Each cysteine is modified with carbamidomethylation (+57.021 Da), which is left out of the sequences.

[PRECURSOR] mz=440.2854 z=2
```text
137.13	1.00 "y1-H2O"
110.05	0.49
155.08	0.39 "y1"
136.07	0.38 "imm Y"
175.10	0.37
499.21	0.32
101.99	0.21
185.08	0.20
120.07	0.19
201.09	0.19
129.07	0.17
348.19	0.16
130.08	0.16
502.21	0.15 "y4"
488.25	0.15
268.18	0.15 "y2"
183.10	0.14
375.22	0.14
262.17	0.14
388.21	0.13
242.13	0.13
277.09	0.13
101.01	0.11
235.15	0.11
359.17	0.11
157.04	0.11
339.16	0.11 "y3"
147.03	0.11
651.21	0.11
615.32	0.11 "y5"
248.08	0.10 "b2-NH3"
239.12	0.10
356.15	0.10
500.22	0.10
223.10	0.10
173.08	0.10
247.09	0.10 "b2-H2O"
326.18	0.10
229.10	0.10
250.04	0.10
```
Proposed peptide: K(+8.01)QIYAIK(+8.01) - 99%
Mods: a heavy SILAC label on K1 and a heavy SILAC label on K7 | Precursor error: +0.2 ppm | Bonds covered: 5 of 6 | Protein's organism: Homo sapiens | Order not fixed by the main ion series: K1-Q2

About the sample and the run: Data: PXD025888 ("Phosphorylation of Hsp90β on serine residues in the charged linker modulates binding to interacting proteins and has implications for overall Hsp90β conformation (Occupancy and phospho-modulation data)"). In terms of species, the sample is from Homo sapiens. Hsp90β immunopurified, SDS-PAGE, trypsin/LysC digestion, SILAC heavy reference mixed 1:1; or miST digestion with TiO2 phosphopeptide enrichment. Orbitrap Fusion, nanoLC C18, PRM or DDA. Analysis was carried out on Orbitrap Fusion. Expect fragment mass errors of up to 0.5 m/z.